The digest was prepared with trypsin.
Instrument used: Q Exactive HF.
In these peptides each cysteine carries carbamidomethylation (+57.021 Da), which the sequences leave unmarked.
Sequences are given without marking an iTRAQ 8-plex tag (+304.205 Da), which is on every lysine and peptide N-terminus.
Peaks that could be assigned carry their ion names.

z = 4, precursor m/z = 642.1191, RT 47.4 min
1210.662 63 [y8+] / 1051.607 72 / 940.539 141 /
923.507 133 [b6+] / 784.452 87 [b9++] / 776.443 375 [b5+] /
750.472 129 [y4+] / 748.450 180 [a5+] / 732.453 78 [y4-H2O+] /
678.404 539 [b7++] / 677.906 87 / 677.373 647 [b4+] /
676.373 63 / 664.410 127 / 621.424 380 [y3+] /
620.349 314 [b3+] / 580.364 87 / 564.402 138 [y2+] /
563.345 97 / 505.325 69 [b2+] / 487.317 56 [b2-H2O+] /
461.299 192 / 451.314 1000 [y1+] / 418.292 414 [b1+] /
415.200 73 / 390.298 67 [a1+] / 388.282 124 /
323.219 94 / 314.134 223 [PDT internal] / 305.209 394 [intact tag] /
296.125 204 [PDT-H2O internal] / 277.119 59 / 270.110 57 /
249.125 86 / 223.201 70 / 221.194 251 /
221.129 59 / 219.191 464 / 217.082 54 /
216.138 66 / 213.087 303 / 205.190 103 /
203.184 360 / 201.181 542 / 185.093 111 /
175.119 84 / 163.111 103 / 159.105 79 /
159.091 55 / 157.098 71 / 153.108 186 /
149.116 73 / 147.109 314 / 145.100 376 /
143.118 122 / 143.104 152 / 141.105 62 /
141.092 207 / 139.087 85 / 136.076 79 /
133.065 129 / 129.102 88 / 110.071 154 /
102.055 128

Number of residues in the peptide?
15 residues in total.

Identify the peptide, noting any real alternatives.
LSDGVFKPDTFQ[Deamidated]GLK (almost certain, 98%)

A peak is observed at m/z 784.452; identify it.
Ion: b9++. m/z: 784.452. Corresponds to the first 9 residues (LSDGVFKPD), charge 2+.

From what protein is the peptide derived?
Proline and arginine rich end leucine rich repeat protein (PRELP, A0A8C2R371), residues 248 to 262.

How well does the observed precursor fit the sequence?
From the calculated m/z, 642.1227, an error of -5.7 ppm follows.

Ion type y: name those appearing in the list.
y1, y2, y3, y4 and y8.